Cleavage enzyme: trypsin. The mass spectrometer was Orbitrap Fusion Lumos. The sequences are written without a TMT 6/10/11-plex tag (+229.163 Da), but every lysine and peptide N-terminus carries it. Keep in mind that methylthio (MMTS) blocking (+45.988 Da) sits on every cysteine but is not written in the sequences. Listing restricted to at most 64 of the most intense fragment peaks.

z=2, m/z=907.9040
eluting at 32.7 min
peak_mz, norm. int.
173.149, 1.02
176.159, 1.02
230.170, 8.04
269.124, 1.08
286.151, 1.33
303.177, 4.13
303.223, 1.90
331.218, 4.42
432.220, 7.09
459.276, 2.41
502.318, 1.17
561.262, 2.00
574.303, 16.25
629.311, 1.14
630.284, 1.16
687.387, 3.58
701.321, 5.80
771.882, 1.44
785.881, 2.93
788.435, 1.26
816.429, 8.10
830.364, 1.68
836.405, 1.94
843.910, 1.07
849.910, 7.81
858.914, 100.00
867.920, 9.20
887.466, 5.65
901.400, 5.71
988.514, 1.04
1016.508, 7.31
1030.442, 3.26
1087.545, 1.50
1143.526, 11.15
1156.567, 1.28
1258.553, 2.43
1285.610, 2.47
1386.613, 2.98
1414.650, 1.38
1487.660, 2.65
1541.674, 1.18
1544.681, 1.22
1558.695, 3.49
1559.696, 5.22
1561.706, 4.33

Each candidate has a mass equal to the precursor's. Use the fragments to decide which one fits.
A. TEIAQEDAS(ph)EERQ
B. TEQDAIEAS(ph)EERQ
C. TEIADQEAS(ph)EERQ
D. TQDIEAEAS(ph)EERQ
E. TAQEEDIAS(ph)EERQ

D (TQDIEAEAS(ph)EERQ).

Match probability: 0.99
Assignments: 303.177 -> y2 | 432.220 -> y3 | 561.262 -> y4 | 331.218 -> b1 | 459.276 -> b2 | 574.303 -> b3 | 687.387 -> b4 | 816.429 -> b5 | 887.466 -> b6 | 1016.508 -> b7 | 1087.545 -> b8 | 286.151 -> y2-NH3 | 630.284 -> y5-H3PO4 | 701.321 -> y6-H3PO4 | 830.364 -> y7-H3PO4 | 901.400 -> y8-H3PO4 | 1030.442 -> y9-H3PO4 | 1143.526 -> y10-H3PO4 | 1258.553 -> y11-H3PO4 | 1386.613 -> y12-H3PO4 | 1156.567 -> b9-H3PO4 | 1285.610 -> b10-H3PO4 | 1414.650 -> b11-H3PO4 | 785.881 -> b12-H3PO4(2+) | 303.223 -> a1 | 788.435 -> a5 | 988.514 -> a7 | 858.914 -> parent-H3PO4(2+) | 230.170 -> cleaved tag